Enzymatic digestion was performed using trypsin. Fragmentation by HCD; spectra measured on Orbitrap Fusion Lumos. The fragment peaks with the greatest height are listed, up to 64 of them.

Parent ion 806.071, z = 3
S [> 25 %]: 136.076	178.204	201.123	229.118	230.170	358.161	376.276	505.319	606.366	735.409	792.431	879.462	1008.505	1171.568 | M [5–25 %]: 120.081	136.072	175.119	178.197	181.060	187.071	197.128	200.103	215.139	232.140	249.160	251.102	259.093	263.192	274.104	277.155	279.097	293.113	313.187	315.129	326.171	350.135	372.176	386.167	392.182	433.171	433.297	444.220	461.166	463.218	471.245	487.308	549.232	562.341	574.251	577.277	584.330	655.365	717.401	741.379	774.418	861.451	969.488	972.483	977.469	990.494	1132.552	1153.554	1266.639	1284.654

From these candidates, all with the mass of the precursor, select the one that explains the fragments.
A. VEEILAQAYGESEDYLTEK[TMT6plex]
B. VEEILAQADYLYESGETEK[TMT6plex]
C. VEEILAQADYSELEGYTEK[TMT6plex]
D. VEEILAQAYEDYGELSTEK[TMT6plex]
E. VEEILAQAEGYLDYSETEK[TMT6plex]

B
b and y ions that find a matching peak: 8 for A, 16 for B, 11 for C, 8 for D and 9 for E.

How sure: almost certain
What each peak is: 136.076 immonium Y, 187.071 internal AD, 200.103 internal AQ, 201.123 a2, 229.118 b2, 230.170 intact tag, 249.160 internal YL-CO, 251.102 internal DY-CO, 259.093 internal EE, 274.104 internal ESG, 277.155 internal YL, 279.097 internal DY, 293.113 internal YE, 313.187 internal LAQ, 315.129 internal QAD, 350.135 internal ADY, 358.161 b3, 372.176 internal EEI, 376.276 y1, 386.167 internal AQAD, 392.182 internal DYL, 463.218 internal ADYL, 471.245 b4, 487.308 y2-H2O, 505.319 y2, 577.277 y8-H2O^2+, 584.330 b5, 606.366 y3, 655.365 b6, 717.401 y4-H2O, 735.409 y4, 774.418 y5-H2O, 792.431 y5, 861.451 y6-H2O, 879.462 y6, 969.488 b9, 990.494 y7-H2O, 1008.505 y7, 1132.552 b10, 1153.554 y8-H2O, 1171.568 y8, 1266.639 y9-H2O, 1284.654 y9